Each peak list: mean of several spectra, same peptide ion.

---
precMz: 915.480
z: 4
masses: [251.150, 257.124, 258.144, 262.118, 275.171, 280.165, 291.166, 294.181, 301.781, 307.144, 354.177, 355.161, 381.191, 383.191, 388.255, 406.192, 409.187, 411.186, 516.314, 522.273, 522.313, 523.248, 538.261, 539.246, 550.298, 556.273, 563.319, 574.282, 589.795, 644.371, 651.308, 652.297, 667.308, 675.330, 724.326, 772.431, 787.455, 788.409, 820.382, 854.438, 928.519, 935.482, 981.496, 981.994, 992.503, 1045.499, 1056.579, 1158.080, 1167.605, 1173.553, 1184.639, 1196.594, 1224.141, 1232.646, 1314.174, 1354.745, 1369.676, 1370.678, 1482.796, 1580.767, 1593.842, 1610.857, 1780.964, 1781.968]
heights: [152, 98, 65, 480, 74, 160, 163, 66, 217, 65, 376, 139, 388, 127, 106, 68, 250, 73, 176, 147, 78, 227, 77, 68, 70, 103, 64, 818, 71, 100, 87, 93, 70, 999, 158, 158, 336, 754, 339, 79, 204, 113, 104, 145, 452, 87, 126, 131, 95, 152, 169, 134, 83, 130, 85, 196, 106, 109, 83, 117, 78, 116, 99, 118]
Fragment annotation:
522.313  y4
787.455  y7 +PPA
981.496  y18++
1158.080  y21++ +PQQ
257.124  b2 +QQ
354.177  b3 +P
550.298  b5 +VP
981.994  y18++ M+1
First choice: QQPVPTVPSVPTIPQQPGPIEHEDQTAPPAPHIR
Match probability: 60%

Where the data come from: Source species: Escherichia coli. The technique used to fragment the peptides was HCD.